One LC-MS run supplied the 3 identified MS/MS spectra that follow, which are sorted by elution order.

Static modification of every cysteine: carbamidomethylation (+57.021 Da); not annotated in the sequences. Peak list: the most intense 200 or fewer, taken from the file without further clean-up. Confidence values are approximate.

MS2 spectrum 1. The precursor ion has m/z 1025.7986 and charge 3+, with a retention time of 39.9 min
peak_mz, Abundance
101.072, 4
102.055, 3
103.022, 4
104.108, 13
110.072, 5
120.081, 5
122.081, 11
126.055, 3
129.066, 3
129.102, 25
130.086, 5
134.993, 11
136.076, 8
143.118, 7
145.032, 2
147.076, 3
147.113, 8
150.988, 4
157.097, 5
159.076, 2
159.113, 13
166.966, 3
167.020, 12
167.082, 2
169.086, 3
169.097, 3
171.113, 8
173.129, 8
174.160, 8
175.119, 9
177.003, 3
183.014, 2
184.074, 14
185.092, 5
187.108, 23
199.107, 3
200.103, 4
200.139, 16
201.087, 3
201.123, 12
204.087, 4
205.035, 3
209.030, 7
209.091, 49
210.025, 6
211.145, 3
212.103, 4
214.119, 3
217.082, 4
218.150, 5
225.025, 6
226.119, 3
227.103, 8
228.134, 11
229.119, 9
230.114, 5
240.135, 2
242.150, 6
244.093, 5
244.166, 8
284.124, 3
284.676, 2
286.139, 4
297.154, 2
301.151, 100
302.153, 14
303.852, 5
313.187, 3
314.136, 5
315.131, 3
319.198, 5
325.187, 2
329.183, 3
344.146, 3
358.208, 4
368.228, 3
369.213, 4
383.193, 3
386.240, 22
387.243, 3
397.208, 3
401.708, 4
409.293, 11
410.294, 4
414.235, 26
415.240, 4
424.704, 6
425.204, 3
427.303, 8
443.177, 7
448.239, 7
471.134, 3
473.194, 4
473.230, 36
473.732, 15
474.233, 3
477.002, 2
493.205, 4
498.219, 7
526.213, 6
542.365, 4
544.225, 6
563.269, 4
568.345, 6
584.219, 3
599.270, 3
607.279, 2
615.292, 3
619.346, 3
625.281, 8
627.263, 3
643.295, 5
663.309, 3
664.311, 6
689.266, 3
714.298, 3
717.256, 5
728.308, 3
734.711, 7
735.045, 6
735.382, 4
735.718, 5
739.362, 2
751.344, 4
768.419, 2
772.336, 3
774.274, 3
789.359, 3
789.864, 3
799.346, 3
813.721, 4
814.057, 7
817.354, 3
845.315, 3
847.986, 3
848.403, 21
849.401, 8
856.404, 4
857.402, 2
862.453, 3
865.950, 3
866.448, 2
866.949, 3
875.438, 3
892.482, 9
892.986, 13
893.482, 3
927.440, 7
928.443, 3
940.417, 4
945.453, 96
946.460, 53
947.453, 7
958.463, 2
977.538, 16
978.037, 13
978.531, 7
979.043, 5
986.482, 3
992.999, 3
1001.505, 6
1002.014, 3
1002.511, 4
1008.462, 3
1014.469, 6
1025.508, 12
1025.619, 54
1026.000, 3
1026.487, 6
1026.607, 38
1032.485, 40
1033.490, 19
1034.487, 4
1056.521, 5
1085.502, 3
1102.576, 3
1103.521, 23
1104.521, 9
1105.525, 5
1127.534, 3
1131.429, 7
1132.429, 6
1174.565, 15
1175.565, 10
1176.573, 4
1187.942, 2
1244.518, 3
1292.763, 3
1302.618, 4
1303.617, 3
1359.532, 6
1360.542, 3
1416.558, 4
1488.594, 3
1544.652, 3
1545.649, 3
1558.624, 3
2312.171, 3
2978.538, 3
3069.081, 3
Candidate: SVNIPESETVEEDDLDGAAASPPSTDETAK selected as M+1
Reliability: 0.99
Formula: C126H200N32O57; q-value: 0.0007; Residues the ladder does not order: S1-V2, P5-E8, T9-V10, E11-D14, L15-D16, G17-A18
Peaks accounted for:
- int GA-CO, 101.072
- E immonium, 102.055
- int GA, 129.066
- y1-H2O, 129.102
- y1-NH3, 130.086
- y1, 147.113
- int SP-CO, 157.097
- int AS, 159.076
- a2, 159.113
- int SP-H2O, 167.082
- b2-H2O, 169.097
- int SP, 185.092
- b2, 187.108
- int PE-CO, 199.107
- int GAA, 200.103
- y2-H2O, 200.139
- y2-NH3, 201.123
- int PE-H2O, 209.091
- int IP, 211.145
- int AAS-H2O, 212.103
- int VN, 214.119
- int ES, 217.082
- y2, 218.150
- int PE, 227.103
- int NI, 228.134
- int VE, 229.119
- int AAS, 230.114
- int DGA, 244.093
- b3-NH3, 284.124
- int LDG, 286.139
- b3, 301.151
- b3 M+1, 302.153
- int PES, 314.136
- int DGAA, 315.131
- y3, 319.198
- int NIP, 325.187
- int DDL, 344.146
- int PPST, 383.193
- a4, 386.240
- a4 M+1, 387.243
- b4-NH3, 397.208
- b4, 414.235
- b4 M+1, 415.240
- y8^2+, 424.704
- y8^2+ M+1, 425.204
- int PESE, 443.177
- y4, 448.239
- y9^2+, 473.230
- y9^2+ M+1, 473.732
- y9^2+ M+2, 474.233
- int PPSTD, 498.219
- int PESET, 544.225
- y5, 563.269
- int PPSTDE, 627.263
- y14-NH3^2+, 643.295
- y6, 664.311
- y7, 751.344
- y8, 848.403
- y8 M+1, 849.401
- b8, 856.404
- b8 M+1, 857.402
- y9-H2O, 927.440
- y9-H2O M+1, 928.443
- y9, 945.453
- y9 M+1, 946.460
- y10-H2O, 1014.469
- y10, 1032.485
- y10 M+1, 1033.490
- y10 M+2, 1034.487
- b10, 1056.521
- y11-H2O, 1085.502
- y11, 1103.521
- y11 M+1, 1104.521
- y11 M+2, 1105.525
- y12, 1174.565
- y12 M+1, 1175.565
- y12 M+2, 1176.573
- y14, 1302.618
- y14 M+1, 1303.617
- b14, 1544.652
- b14 M+1, 1545.649

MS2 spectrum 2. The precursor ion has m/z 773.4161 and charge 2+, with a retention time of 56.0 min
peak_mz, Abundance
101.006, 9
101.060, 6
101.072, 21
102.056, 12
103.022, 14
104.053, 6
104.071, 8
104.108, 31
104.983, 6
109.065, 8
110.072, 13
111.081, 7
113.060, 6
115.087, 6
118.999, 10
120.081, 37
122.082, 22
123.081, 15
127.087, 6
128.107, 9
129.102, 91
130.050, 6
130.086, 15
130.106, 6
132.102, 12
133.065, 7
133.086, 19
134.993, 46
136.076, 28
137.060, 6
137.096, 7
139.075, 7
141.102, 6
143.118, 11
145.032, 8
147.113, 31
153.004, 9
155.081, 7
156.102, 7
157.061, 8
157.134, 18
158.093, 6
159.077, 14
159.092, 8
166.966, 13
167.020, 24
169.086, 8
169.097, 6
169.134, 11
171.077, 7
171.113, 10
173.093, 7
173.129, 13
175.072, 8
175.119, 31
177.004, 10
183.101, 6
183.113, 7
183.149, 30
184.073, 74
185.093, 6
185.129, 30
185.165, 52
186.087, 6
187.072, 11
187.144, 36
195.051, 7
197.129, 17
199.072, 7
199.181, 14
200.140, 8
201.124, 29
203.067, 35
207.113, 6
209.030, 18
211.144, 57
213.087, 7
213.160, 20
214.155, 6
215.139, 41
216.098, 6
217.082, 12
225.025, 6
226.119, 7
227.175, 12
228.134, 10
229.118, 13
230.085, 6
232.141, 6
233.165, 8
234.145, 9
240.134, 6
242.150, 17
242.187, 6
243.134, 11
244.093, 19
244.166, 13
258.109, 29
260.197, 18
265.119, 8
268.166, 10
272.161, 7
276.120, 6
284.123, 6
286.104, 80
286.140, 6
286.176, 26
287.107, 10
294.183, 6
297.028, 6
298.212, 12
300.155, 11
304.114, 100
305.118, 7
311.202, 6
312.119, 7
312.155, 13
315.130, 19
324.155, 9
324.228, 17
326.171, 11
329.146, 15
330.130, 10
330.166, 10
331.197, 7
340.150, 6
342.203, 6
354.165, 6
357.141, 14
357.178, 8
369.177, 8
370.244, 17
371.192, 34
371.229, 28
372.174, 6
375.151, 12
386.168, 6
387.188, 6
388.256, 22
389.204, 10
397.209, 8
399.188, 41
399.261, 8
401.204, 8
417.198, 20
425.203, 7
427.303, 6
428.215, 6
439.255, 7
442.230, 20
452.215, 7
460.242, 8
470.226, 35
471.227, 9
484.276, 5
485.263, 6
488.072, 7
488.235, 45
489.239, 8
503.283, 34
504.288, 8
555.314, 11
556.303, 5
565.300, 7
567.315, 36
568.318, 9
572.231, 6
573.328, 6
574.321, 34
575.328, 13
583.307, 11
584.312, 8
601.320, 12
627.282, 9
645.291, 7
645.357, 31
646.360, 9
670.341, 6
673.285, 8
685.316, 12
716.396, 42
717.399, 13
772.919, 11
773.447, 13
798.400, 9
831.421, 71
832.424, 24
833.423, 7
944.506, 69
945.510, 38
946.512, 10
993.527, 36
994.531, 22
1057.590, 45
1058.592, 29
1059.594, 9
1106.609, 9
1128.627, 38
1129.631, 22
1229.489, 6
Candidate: SDTLALLDAAADQLK selected as M+1
Reliability: 0.99
Formula: C66H113N17O25; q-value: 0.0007; Residues the ladder does not order: S1-D2
Peaks accounted for:
- Q immonium, 101.072
- y1-H2O, 129.102
- y1-NH3, 130.086
- y1-H2O M+1, 130.106
- y1, 147.113
- a2, 175.072
- b2, 203.067
- y2-H2O, 242.187
- int DAA, 258.109
- y2, 260.197
- int TLA-H2O, 268.166
- a3, 276.120
- b3-H2O, 286.104
- int TLA, 286.176
- b3-H2O M+1, 287.107
- int LAL, 298.212
- int LDA, 300.155
- b3, 304.114
- b3 M+1, 305.118
- int DTL-H2O, 312.155
- int ADQ, 315.130
- int DAAA, 329.146
- int DTL, 330.166
- int LLD, 342.203
- int DQL, 357.178
- y3-H2O, 370.244
- int LDAA, 371.192
- y3-NH3, 371.229
- int AADQ, 386.168
- y3, 388.256
- a4, 389.204
- b4-H2O, 399.188
- int TLAL, 399.261
- int DTLA, 401.204
- b4, 417.198
- int ADQL, 428.215
- a5, 460.242
- b5-H2O, 470.226
- b5-H2O M+1, 471.227
- b5, 488.235
- b5 M+1, 489.239
- y4, 503.283
- y4 M+1, 504.288
- a6, 573.328
- y5, 574.321
- y5 M+1, 575.328
- b6-H2O, 583.307
- b6-H2O M+1, 584.312
- b6, 601.320
- y6, 645.357
- y6 M+1, 646.360
- y7, 716.396
- y7 M+1, 717.399
- y8, 831.421
- y8 M+1, 832.424
- y8 M+2, 833.423
- y9, 944.506
- y9 M+1, 945.510
- y9 M+2, 946.512
- y10, 1057.590
- y10 M+1, 1058.592
- y10 M+2, 1059.594
- y11, 1128.627
- y11 M+1, 1129.631

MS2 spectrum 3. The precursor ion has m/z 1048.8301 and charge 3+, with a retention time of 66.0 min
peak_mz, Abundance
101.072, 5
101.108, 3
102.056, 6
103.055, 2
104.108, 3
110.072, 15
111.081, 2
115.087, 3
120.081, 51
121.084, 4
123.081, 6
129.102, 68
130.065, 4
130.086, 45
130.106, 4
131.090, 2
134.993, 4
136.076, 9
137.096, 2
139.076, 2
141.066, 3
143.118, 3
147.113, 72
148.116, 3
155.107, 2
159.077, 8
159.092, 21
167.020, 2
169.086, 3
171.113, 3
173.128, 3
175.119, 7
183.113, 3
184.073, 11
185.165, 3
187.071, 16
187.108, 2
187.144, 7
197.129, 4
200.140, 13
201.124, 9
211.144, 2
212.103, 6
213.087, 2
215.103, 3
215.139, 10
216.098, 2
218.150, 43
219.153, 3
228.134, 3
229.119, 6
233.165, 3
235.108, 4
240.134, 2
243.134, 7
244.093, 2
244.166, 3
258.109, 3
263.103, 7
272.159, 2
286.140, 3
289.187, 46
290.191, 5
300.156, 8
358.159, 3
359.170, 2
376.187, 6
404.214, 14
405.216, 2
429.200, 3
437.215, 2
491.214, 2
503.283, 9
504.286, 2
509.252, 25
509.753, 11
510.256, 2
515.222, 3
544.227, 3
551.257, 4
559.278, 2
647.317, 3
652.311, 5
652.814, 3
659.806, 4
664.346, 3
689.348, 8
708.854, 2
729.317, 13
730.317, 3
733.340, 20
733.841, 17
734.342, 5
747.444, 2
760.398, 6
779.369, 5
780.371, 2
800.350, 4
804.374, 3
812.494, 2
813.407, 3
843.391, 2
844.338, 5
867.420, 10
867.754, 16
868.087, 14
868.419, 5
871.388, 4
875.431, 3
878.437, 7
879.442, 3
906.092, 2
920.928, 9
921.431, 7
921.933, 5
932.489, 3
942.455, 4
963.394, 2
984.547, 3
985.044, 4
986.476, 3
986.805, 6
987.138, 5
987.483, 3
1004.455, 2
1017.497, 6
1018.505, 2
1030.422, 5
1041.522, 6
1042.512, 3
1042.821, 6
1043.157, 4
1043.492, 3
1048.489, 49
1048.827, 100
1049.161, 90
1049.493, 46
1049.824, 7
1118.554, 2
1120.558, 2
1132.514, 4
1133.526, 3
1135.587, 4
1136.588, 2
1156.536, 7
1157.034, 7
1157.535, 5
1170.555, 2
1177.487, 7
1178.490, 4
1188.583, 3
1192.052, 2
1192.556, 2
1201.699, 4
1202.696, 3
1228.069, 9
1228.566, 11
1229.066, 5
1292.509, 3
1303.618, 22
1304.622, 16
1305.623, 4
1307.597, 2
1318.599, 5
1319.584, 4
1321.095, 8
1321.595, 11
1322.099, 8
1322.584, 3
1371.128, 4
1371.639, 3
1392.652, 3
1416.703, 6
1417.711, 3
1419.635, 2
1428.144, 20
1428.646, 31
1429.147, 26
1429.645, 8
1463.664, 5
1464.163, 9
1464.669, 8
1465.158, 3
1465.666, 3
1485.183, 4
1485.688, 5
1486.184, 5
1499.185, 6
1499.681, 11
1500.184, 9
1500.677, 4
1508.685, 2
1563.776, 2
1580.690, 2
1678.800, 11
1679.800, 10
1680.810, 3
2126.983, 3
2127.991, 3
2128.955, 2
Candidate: GEIEDIREVFDLFDFWDGRDGEVDAAK selected as M+1
Reliability: 0.99
Formula: C140H203N35O48; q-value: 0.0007; Residues the ladder does not order: G1-E2, I6-R7, G18-R19, G21-E22
Peaks accounted for:
- K immonium, 101.108
- E immonium, 102.056
- F immonium, 120.081
- F immonium M+1, 121.084
- y1-H2O, 129.102
- y1-NH3, 130.086
- y1-H2O M+1, 130.106
- y1-NH3 M+1, 131.090
- y1, 147.113
- y1 M+1, 148.116
- a2, 159.077
- W immonium, 159.092
- b2, 187.071
- int VD-CO, 187.108
- y2-H2O, 200.140
- y2-NH3, 201.124
- int VD, 215.103
- int EI-CO, 215.139
- y2, 218.150
- y2 M+1, 219.153
- int DI, 229.119
- int FD-CO, 235.108
- int EI, 243.134
- int DAA, 258.109
- int FD, 263.103
- a3, 272.159
- int GEV, 286.140
- y3, 289.187
- y3 M+1, 290.191
- b3, 300.156
- int IED, 358.159
- int EVF, 376.187
- y4, 404.214
- y4 M+1, 405.216
- b4, 429.200
- int EVFD, 491.214
- y5, 503.283
- y5 M+1, 504.286
- y10^2+, 509.252
- y10^2+ M+1, 509.753
- y10^2+ M+2, 510.256
- b5, 544.227
- b11^2+, 652.311
- b11^2+ M+1, 652.814
- y12^2+, 659.806
- y7, 689.348
- b12^2+, 708.854
- y13^2+, 733.340
- y13^2+ M+1, 733.841
- y13^2+ M+2, 734.342
- y8, 804.374
- b7, 813.407
- y16^2+, 920.928
- y16^2+ M+1, 921.431
- y16^2+ M+2, 921.933
- b8, 942.455
- y25^3+, 986.476
- y25^3+ M+1, 986.805
- y25^3+ M+2, 987.138
- y10, 1017.497
- y10 M+1, 1018.505
- b9, 1041.522
- precursor-NH3^3+, 1042.821
- precursor-NH3^3+ M+1, 1043.157
- precursor-NH3^3+ M+2, 1043.492
- precursor^3+, 1048.489
- precursor^3+ M+1, 1048.827
- precursor^3+ M+2, 1049.161
- precursor^3+ M+3, 1049.493
- y11, 1132.514
- y11 M+1, 1133.526
- b19^2+, 1170.555
- b10, 1188.583
- b20^2+, 1228.069
- b20^2+ M+1, 1228.566
- b20^2+ M+2, 1229.066
- b11, 1303.618
- b11 M+1, 1304.622
- b11 M+2, 1305.623
- y12, 1318.599
- b22^2+, 1321.095
- b22^2+ M+1, 1321.595
- b22^2+ M+2, 1322.099
- b12, 1416.703
- b12 M+1, 1417.711
- b24-NH3^2+, 1419.635
- b24^2+, 1428.144
- b24^2+ M+1, 1428.646
- b24^2+ M+2, 1429.147
- b24^2+ M+3, 1429.645
- b25^2+, 1463.664
- b25^2+ M+1, 1464.163
- b25^2+ M+2, 1464.669
- b25^2+ M+3, 1465.158
- b26^2+, 1499.185
- b26^2+ M+1, 1499.681
- b26^2+ M+2, 1500.184
- b26^2+ M+3, 1500.677
- b13, 1563.776
- y14, 1580.690
- b14, 1678.800
- b14 M+1, 1679.800
- b14 M+2, 1680.810
- b17, 2126.983
- b17 M+1, 2127.991

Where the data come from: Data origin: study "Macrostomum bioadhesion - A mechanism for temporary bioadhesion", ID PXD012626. The biological material was derived from Macrostomum lignano. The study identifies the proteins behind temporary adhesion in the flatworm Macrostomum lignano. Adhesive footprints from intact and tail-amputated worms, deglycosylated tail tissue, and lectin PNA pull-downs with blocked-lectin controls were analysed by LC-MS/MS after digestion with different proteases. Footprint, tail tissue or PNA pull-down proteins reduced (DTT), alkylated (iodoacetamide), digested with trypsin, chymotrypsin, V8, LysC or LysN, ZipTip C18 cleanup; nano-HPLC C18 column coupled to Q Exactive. Recorded for this sample: strain: DV1. Peptides were produced with trypsin as the protease. Instrument = Q Exactive; fragmentation = HCD.